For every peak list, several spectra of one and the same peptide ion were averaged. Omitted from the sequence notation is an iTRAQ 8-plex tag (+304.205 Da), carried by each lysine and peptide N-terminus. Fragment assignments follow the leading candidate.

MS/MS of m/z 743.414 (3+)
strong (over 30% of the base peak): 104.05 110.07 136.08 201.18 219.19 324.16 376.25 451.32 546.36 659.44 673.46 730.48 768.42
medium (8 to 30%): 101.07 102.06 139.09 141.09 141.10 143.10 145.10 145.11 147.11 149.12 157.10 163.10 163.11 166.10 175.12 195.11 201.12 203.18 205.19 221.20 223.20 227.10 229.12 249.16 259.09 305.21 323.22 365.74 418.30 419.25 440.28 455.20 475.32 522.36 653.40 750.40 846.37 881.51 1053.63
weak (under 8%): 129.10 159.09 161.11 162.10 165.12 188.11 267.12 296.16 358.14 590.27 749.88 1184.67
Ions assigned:
451.32 y1
522.36 y2
653.40 y3
768.42 y4
881.51 y5
749.88 y10^2
376.25 b1
475.32 b2
546.36 b3
659.44 b4
730.48 b5
1053.63 b8
1184.67 b9
195.11 internal-PP
201.12 internal-ID-CO
227.10 internal-PE
229.12 internal-ID
324.16 internal-PPE
358.14 internal-PEM
455.20 internal-PPEM
102.06 immonium E
104.05 immonium M
136.08 immonium Y
305.21 cleaved tag
750.40 y10^2 13C
Match: AVAIAPPEMYIDMAK (prob. 0.99)
Modifications: only the fixed ones | Chemical formula: C87[13C]14H166N22[15N]2O27S2 | Monoisotopic mass: 2227.2206 Da | Backbone bonds with an ion: 12 of 14 | Species: Escherichia coli | Residues whose order the peaks leave open: P6-E8

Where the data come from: Species sampled: Escherichia coli. These are HCD spectra.